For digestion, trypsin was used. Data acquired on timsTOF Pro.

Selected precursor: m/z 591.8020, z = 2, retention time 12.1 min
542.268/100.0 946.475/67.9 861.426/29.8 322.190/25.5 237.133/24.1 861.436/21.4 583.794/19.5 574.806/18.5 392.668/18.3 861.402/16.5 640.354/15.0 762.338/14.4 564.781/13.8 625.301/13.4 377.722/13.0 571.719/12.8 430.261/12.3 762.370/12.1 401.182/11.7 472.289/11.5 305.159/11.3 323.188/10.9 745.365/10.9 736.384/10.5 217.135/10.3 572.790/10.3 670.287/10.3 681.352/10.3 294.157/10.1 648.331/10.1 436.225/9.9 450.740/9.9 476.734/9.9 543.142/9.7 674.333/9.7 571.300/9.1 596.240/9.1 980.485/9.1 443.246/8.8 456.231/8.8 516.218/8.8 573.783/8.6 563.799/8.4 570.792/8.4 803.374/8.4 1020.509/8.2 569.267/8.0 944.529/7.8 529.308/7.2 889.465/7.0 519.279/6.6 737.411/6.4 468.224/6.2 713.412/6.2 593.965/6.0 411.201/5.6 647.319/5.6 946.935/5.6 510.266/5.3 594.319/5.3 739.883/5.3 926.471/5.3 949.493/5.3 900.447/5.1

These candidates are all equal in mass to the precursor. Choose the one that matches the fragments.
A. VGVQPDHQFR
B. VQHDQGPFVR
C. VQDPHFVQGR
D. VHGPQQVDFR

Option D.

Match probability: 99%
Marked peaks:
m/z 237.133: b2
m/z 294.157: b3
m/z 305.159: y2-17
m/z 322.190: y2
m/z 411.201: internal GPQQ
m/z 436.225: y7-18^2
m/z 542.268: y9^2
m/z 647.319: b6
m/z 861.426: b8
m/z 889.465: y7
m/z 946.475: y8